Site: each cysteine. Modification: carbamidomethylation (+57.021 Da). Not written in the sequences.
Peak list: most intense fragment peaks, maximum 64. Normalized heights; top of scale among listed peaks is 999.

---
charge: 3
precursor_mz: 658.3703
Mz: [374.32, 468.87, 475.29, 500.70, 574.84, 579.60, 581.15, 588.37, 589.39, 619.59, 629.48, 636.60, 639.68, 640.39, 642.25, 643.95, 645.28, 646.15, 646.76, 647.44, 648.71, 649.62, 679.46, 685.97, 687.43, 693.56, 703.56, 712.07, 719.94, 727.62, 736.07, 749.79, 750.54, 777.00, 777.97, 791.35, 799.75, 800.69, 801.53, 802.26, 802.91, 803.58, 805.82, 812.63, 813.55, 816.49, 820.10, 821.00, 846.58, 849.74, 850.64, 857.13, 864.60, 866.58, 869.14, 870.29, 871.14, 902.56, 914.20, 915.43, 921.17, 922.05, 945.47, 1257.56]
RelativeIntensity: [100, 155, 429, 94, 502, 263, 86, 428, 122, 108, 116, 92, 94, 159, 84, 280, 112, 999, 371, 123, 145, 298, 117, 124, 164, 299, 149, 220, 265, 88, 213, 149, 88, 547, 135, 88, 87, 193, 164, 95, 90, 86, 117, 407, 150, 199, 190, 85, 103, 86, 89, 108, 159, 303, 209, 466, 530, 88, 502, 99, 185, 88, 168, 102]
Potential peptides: {"IKPVTDNFLEEVLTQVK": "firm"}
Modifications: none
Theoretical neutral mass: 1972.0881 Da
Error: +0.5 ppm
Share of listed intensity explained: 29%
Bond coverage: 9 of 16
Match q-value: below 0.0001
Neutral mass: 1972.089 Da
Residues the ladder does not order: I1-K2, P3-L9
Annotation:
374.32	y3
475.29	y4
579.60	b10^2
588.37	y5
589.39	y5 M+1
643.95	b11^2
687.43	y6
693.56	b12^2
749.79	b13^2
800.69	b14^2
816.49	y7
864.60	b15^2
866.58	y15^2
914.20	b16^2
945.47	y8

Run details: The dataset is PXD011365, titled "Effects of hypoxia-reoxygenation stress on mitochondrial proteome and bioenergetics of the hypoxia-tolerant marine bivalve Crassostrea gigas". Biological source: Magallana gigas. Enzyme: trypsin. The fragment scans are low resolution (about ±0.5 m/z).